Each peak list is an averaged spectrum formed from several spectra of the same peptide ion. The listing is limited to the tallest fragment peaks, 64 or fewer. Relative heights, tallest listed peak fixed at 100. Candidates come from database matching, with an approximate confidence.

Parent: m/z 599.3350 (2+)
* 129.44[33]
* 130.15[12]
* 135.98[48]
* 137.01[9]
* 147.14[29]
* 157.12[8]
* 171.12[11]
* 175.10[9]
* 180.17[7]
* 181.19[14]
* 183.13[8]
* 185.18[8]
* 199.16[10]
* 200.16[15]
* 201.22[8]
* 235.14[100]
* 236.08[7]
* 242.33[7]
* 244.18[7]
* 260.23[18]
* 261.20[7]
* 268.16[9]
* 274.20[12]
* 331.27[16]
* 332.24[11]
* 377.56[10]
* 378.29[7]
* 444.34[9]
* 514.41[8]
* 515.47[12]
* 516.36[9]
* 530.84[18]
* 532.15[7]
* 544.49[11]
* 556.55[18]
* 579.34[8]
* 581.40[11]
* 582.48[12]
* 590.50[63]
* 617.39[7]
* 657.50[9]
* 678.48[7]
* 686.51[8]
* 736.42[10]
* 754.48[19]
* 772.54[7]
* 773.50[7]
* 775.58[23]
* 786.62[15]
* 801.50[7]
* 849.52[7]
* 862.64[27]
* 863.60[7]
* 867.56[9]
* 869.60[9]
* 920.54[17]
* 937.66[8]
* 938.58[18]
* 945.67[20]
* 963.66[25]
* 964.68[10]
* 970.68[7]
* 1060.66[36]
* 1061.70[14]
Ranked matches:
* HPTSPYALALK (very high, 99%)
Mods: none | Molecular formula: C56H88N14O15 | Residues the ladder does not order: none
Explained peaks:
| m/z | ion |
|---|---|
| 130.15 | y1-NH3 |
| 135.98 | imm. Y |
| 147.14 | y1 |
| 235.14 | b2 |
| 242.33 | y2-H2O |
| 260.23 | y2 |
| 331.27 | y3 |
| 444.34 | y4 |
| 515.47 | y5 |
| 530.84 | y10^2+ |
| 590.50 | precursor-H2O^2+ |
| 678.48 | y6 |
| 736.42 | b7-H2O |
| 754.48 | b7 |
| 775.58 | y7 |
| 849.52 | b8-H2O |
| 862.64 | y8 |
| 863.60 | y8 M+1 |
| 867.56 | b8 |
| 920.54 | b9-H2O |
| 938.58 | b9 |
| 945.67 | y9-H2O |
| 963.66 | y9 |
| 964.68 | y9 M+1 |
| 1060.66 | y10 |
| 1061.70 | y10 M+1 |

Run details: Organism of origin: Zea mays. Fragmented using HCD. Expect fragment mass errors of up to 0.5 m/z.